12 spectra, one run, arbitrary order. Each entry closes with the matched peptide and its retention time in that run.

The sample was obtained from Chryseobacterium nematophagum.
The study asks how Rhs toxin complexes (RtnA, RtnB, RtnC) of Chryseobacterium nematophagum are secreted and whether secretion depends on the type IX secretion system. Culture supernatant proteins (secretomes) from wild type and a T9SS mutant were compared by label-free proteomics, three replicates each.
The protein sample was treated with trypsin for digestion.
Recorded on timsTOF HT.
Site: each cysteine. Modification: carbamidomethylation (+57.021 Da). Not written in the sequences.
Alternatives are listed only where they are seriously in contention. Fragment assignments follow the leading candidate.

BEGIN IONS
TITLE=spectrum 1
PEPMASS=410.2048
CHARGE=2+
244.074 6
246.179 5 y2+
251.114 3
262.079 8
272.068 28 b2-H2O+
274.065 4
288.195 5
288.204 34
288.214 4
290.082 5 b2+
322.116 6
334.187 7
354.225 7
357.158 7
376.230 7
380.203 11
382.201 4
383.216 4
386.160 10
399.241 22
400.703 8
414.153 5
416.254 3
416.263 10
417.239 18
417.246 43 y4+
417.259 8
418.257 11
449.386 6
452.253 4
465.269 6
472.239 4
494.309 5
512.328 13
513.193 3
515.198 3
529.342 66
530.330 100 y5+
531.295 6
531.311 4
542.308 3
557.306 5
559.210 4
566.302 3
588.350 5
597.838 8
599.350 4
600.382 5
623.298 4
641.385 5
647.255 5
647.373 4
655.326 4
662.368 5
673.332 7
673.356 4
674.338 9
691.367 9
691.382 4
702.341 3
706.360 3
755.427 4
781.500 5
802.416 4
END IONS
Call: CEIGNVK
ID confidence: very likely
Competing matches: none in contention
RT: 25.9 min

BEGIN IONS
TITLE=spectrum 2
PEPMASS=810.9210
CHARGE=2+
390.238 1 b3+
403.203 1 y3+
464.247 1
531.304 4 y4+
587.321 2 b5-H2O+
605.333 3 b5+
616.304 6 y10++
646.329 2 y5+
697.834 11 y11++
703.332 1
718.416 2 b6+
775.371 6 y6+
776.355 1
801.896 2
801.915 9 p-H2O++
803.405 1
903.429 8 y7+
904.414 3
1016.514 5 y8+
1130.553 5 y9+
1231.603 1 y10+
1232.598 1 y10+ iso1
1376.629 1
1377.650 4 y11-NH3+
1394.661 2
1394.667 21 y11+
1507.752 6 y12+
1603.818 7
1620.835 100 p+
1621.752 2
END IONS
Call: IIYTNIQEDKNNR
ID confidence: near certain
Competing matches: none in contention
RT: 24.5 min

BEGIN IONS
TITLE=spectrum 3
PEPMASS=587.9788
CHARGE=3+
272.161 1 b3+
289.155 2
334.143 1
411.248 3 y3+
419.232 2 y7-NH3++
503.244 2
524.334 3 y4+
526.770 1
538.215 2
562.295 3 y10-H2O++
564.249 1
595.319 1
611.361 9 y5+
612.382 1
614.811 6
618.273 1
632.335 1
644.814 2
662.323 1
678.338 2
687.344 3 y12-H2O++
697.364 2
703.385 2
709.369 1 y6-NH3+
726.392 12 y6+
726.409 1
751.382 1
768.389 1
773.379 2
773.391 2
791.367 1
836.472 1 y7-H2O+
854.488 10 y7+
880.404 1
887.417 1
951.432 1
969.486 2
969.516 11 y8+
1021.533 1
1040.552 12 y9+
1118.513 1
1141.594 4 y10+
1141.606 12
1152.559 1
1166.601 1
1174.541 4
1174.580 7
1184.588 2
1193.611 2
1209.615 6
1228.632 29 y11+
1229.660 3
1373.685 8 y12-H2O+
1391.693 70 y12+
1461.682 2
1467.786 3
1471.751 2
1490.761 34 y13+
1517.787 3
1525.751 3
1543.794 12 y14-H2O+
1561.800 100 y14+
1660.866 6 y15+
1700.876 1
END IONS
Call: TVAVYSTADKDSLHVR
ID confidence: near certain
Competing matches: none in contention
RT: 26.8 min

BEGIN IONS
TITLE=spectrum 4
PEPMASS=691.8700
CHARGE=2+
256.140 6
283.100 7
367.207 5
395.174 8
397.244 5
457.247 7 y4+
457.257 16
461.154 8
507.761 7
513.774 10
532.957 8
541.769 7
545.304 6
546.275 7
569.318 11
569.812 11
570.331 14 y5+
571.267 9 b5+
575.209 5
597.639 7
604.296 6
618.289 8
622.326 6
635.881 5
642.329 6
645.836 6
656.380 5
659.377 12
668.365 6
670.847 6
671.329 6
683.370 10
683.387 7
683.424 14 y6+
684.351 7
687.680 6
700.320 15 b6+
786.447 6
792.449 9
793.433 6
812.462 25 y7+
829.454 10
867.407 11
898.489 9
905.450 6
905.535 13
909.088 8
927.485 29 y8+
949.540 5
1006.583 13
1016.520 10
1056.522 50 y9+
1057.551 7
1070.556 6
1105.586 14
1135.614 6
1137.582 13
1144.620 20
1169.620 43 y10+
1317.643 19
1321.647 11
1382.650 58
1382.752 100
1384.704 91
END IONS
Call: NVIEDELLANPR
ID confidence: near certain
Competing matches: none in contention
RT: 40.6 min

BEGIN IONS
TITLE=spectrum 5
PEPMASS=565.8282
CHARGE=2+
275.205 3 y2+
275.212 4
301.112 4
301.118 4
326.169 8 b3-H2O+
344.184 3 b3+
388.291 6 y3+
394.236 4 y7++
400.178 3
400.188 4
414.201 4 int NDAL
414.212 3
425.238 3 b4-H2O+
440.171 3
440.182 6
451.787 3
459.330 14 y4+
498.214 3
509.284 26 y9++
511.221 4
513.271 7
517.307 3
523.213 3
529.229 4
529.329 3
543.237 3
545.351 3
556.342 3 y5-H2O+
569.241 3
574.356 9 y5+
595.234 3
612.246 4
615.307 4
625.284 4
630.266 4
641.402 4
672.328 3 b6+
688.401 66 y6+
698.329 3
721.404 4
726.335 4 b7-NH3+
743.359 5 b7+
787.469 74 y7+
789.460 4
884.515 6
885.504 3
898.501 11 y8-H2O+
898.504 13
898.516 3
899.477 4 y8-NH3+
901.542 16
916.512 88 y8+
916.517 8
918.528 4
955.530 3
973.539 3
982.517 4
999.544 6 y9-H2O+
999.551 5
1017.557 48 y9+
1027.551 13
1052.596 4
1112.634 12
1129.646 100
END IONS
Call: LTEVNDALKK
ID confidence: near certain
Competing matches: none in contention
RT: 22.4 min

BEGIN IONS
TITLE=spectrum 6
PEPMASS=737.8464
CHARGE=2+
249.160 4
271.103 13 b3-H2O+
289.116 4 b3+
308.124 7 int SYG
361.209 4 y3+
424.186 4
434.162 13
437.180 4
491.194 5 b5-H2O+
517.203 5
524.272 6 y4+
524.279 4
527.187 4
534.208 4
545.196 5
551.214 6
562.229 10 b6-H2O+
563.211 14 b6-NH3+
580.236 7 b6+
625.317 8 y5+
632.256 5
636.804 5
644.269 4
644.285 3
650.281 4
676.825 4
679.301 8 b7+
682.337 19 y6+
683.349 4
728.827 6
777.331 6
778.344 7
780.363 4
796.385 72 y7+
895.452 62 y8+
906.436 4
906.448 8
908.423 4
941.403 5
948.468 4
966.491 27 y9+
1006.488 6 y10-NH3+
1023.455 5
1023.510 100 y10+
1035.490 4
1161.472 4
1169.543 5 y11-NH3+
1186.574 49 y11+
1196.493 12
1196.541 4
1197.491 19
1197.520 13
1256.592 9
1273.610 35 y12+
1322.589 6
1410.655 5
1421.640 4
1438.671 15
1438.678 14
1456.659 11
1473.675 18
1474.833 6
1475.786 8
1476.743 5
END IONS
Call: NSSYGAVNGTYDVK
ID confidence: near certain
Competing matches: none in contention
RT: 26.5 min

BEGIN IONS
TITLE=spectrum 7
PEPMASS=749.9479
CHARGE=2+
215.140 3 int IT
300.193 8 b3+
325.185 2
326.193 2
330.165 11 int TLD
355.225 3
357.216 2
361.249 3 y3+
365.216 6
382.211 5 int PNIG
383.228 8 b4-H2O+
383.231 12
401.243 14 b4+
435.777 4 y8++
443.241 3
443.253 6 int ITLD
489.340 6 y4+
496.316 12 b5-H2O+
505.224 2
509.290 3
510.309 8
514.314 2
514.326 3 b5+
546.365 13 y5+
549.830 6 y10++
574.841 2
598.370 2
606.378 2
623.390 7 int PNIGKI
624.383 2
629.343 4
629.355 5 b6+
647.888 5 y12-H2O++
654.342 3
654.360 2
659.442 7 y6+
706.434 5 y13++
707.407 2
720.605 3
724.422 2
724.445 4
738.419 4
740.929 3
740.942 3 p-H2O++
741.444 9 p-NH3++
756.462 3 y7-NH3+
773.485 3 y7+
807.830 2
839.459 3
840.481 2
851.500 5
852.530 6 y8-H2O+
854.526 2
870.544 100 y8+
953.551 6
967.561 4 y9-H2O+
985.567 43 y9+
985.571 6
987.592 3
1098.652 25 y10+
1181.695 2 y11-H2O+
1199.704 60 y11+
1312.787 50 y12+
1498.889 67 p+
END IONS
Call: SVITLDPNIGKITK
ID confidence: near certain
Competing matches: none in contention
RT: 39.7 min

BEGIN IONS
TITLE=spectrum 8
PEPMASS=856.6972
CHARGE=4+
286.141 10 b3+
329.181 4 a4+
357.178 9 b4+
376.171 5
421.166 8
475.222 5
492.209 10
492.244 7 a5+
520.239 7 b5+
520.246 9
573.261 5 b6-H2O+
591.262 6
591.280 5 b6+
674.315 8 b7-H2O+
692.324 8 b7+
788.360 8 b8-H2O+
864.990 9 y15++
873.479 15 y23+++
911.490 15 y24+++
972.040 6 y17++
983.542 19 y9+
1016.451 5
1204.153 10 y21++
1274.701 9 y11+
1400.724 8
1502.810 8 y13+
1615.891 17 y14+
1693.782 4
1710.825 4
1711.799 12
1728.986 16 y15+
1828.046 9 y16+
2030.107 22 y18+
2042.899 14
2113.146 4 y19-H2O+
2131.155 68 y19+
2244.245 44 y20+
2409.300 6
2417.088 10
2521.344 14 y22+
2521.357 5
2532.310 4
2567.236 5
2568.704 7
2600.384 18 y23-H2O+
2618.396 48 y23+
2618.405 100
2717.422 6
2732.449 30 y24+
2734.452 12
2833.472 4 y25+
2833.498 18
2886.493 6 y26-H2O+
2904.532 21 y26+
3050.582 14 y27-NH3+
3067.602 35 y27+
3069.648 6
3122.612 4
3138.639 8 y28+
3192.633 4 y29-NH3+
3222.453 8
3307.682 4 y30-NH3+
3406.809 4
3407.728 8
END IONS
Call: VDAAYATNPNYITSDVIIIDKYPGKGNQNLR
ID confidence: near certain
Competing matches: none in contention
RT: 44.4 min

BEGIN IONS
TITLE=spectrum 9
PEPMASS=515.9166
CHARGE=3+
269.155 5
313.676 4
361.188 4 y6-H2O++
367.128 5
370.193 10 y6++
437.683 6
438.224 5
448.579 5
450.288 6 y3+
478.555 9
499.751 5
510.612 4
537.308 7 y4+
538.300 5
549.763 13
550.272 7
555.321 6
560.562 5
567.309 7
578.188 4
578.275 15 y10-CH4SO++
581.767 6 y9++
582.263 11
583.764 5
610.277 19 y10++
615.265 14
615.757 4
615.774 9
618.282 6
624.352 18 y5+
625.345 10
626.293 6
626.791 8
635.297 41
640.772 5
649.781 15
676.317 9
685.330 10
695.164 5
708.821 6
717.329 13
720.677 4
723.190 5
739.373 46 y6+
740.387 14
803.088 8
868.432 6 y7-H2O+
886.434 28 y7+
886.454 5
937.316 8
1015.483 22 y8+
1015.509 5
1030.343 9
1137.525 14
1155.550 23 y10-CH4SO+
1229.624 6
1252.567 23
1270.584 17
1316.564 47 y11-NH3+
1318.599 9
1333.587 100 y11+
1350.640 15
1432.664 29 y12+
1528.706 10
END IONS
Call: LVNGM(ox)EFDSSFKR
ID confidence: near certain
Competing matches: none in contention
RT: 29.8 min

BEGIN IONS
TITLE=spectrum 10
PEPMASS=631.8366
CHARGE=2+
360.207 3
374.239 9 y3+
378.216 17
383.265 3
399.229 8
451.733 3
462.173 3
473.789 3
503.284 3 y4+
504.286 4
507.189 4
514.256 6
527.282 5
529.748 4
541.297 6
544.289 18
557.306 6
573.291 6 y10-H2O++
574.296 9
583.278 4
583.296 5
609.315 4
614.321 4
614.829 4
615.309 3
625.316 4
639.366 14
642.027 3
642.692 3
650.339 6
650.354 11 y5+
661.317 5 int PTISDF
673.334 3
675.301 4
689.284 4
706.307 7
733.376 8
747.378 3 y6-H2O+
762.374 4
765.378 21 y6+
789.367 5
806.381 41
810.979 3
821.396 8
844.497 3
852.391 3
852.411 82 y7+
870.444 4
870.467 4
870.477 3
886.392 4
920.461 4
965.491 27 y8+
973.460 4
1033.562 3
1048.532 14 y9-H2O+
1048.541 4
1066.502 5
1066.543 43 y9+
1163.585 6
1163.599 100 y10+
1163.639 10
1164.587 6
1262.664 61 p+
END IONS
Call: VPTISDFENLK
ID confidence: near certain
Competing matches: none in contention
RT: 43.7 min

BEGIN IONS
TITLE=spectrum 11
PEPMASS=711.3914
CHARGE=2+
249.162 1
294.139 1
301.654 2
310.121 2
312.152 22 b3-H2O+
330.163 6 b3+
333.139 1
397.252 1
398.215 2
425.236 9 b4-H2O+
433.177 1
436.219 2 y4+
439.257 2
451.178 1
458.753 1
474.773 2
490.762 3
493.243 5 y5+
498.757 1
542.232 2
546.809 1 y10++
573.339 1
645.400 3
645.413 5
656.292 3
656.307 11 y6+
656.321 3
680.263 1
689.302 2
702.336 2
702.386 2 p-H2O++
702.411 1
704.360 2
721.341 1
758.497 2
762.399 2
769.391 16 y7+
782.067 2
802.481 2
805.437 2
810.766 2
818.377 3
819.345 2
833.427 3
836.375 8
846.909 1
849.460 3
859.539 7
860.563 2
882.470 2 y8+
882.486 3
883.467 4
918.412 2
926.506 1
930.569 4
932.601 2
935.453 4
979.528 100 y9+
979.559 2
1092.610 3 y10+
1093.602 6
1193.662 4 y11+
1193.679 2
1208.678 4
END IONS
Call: DITIPLIYGGMTK
ID confidence: near certain
Competing matches: none in contention
RT: 55.2 min

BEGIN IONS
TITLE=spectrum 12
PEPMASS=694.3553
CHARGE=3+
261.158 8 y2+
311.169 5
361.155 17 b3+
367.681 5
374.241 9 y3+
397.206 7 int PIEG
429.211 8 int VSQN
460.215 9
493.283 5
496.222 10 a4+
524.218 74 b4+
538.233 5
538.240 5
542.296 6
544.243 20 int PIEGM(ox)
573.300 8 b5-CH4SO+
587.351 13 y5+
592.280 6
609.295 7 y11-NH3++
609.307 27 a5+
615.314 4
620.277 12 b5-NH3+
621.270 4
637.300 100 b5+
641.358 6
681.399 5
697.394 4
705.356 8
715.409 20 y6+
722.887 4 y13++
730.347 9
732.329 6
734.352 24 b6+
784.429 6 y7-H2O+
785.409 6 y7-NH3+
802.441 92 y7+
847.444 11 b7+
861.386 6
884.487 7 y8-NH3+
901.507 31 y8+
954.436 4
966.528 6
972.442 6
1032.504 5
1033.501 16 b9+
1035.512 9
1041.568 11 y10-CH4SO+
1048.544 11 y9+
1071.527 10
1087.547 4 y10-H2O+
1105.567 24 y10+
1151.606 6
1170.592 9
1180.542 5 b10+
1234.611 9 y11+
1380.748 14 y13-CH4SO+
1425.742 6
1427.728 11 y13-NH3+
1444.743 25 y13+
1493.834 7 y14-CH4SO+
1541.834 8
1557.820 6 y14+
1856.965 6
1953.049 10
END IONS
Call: M(ox)VNYIPIEGM(ox)VSQNVLNK
ID confidence: near certain
Competing matches: none in contention
RT: 44.1 min